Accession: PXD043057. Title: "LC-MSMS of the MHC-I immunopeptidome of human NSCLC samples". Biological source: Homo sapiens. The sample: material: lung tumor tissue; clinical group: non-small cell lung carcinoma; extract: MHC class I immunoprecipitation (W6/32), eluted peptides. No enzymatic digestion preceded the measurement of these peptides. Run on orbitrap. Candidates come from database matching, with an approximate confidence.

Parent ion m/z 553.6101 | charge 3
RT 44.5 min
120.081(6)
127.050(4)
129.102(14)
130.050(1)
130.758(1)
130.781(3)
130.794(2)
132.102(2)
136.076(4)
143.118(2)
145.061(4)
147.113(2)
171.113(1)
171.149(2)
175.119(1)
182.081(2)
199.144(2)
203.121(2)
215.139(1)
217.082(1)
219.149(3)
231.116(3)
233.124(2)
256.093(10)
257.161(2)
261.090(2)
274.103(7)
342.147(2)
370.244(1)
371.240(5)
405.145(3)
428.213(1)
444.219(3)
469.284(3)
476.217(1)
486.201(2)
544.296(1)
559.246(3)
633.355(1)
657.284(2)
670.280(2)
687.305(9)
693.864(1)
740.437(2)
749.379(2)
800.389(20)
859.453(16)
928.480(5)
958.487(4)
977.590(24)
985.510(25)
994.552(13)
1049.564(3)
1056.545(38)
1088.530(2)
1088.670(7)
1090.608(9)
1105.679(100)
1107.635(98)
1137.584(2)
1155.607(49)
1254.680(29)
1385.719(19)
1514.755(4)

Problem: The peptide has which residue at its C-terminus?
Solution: The residue is aspartate (D).

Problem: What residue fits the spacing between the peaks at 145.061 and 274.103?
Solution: Between the peaks lies a gap of 129.042, matching glutamate (E), for which the residue mass is 129.043.

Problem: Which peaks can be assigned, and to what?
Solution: 1155.607: y11 | 1056.545: y10 | 1254.680: y12 | 985.510: y9 | 800.389: y7 | 1385.719: y13 | 256.093: b3-H2O | 687.305: y6 | 274.103: b3 | 928.480: y8 | 1514.755: y14 | 127.050: b2-H2O | 145.061: b2 | 559.246: y5 | 405.145: b4 | 444.219: y4 | 231.116: int MV | 203.121: int MV-CO | 199.144: int VV | 171.149: int VV-CO | 261.090: int EM | 749.379: y14-NH3^2 | 143.118: int VA-CO | 670.280: y6-NH3 | 257.161: int AGK | 486.201: b5-H2O | 171.113: int VA | 217.082: int SE | 370.244: int KLQ

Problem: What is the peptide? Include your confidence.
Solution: GSEMVVAGKLQDRGPD 0.99

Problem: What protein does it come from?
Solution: Inter-alpha-trypsin inhibitor heavy chain H4 (ITIH4, Q14624), residues 488 to 503.

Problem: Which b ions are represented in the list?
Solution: b2, b3 and b4.

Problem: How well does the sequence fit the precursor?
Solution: Expected m/z 553.6104; deviation -0.5 ppm.

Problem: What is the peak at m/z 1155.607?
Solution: m/z 1155.607 is identified as y11, representing the last 11 residues (VAGKLQDRGPD), charge 1+.